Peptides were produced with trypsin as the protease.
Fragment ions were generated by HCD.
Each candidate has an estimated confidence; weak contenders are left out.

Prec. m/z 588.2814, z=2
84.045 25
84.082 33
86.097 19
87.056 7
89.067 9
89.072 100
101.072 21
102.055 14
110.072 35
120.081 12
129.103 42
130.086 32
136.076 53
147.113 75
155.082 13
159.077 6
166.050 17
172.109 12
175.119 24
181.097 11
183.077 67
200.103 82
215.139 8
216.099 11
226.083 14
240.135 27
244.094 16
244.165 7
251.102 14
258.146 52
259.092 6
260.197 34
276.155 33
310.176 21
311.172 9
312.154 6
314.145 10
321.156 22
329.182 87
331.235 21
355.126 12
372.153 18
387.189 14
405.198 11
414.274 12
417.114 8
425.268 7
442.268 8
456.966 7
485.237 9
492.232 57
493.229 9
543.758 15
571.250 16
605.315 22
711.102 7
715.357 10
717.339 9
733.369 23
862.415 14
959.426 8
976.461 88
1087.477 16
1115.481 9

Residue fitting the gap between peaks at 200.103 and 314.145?
The gap equals 114.042 and corresponds to asparagine (N), which has a residue mass of 114.043.

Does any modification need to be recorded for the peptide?
No modifications to list.

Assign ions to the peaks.
y1+ +K = 147.113, y2+ +E = 276.155, y3+ +E = 405.198, y4+ +S = 492.232, y5+ +L = 605.315, y6+ +Q = 733.369, y7+ +E = 862.415, y8+ +N = 976.461, b2+ +AQ = 200.103, b3+ +N = 314.145, b5+ +EQ = 571.250, y1-H2O+ = 129.103, y1-NH3+ = 130.086, y2-H2O+ = 258.146, y3-H2O+ = 387.189, y6-H2O+ = 715.357, y8-NH3+ = 959.426, y9-H2O++ = 543.758, b2-NH3+ = 183.077, a2+ = 172.109, NE-CO internal = 216.099, NE-H2O internal = 226.083, NE internal = 244.094, EE internal = 259.092, QLS-H2O internal = 311.172, QLS internal = 329.182, QNE internal = 372.153, NEQL internal = 485.237, Imm-E-H2O = 84.045, Imm-K-NH3 = 84.082, Imm-L/I = 86.097, Imm-N = 87.056, Imm-Q = 101.072, Imm-E = 102.055

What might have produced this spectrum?
AQNEQLSEEK
Confidence in the match: confident, 99%
Alternative assignments: -